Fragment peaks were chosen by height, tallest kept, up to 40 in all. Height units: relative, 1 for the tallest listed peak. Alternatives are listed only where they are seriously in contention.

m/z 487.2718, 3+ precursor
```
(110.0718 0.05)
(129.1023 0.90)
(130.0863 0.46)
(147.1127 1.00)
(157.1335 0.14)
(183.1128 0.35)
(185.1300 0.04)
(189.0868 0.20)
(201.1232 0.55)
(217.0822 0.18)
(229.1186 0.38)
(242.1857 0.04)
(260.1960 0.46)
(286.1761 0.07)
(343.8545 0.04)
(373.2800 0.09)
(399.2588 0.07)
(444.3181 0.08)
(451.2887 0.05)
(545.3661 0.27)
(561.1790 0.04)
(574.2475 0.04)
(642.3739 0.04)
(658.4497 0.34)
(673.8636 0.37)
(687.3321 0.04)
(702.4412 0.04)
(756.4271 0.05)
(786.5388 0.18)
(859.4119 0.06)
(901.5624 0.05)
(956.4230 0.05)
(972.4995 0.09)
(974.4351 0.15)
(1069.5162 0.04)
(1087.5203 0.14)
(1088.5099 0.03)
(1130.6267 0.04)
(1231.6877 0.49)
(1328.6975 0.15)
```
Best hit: LDTDNDKITALIK (confidence 99%)
PTMs: none | Molecular formula: C63H110N16O23 | Precursor mass error: +0.4 ppm | Bonds covered: 11 of 12 | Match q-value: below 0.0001 | Protein match: Peptidyl-prolyl cis-trans isomerase (NVIE_012080, A0A060HPH9) | Protein positions: 143-155 | Protein's organism: Nitrososphaera viennensis | Measured neutral mass: 1458.794 Da | Order not shown by the fragments: D4-N5
Fragment annotation: 129.1023 is y1-H2O, 130.0863 is y1-NH3, 147.1127 is y1, 157.1335 is internal AL-CO, 185.1300 is internal AL, 189.0868 is internal DT-CO, 201.1232 is a2, 217.0822 is internal DT, 229.1186 is b2, 242.1857 is y2-H2O, 260.1960 is y2, 286.1761 is internal ITA, 373.2800 is y3, 399.2588 is internal ITAL, 444.3181 is y4, 451.2887 is y8++, 545.3661 is y5, 658.4497 is y6, 673.8636 is y12++, 786.5388 is y7, 901.5624 is y8, 1069.5162 is b10-H2O, 1087.5203 is b10, 1130.6267 is y10, 1231.6877 is y11, 1328.6975 is y12-H2O

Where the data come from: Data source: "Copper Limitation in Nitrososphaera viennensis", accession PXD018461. The sample was taken from Nitrososphaera viennensis EN76. The sample: strain: EN76; material: cells; treatment: copper limitation (TETA chelator); time: 13 days; extract: TRIzol protein extract. Proteins were proteolysed with trypsin. The instrument used was Q Exactive Plus. The peak lists were processed by MaxQuant, which moves fragments of known charge to their 1+ m/z.